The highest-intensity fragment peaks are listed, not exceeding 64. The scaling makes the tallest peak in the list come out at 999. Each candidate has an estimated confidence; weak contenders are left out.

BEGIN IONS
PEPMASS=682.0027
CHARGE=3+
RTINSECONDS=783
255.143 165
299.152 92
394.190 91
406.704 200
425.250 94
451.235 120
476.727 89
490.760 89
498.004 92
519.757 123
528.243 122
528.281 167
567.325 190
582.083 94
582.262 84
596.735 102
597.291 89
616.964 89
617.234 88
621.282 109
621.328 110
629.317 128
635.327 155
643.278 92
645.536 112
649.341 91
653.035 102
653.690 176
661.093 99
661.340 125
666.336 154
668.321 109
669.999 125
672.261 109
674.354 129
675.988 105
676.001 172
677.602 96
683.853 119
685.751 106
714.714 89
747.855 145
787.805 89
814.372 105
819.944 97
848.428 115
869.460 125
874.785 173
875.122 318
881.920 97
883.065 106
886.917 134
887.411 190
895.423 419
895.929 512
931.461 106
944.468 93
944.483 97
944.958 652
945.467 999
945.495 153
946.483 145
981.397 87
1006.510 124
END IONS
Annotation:
- y2, 255.143
- y5, 528.243
- y7++, 406.704
- y9++, 519.757
- y15++, 886.917
- b9, 1006.510
- b16++, 895.423
- b17++, 944.958
- y6-H2O, 666.336
- y13-NH3++, 747.855
- b8-H2O++, 451.235
- prec-H2O+++, 676.001
- y15++ M+1, 887.411
- b16++ M+1, 895.929
- b17++ M+1, 945.467
Match: SALNFRETSPEQRGSEVH (confidence 90%)
Modified residues: none
Formula: C85H134N28O31
Calculated mass: 2042.9770 Da
Precursor error: +4.5 ppm
Intensity explained: 43%
Source protein: Desmin (Des, P31001)
Position in protein: 423-440

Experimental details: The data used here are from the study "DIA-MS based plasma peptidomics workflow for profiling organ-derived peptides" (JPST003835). The sample originates from Mus musculus. Recorded for this sample: material: muscle; extract: endogenous peptide extract. The peptides went into the measurement without being digested by a protease. Mass spectrometer: timsTOF HT.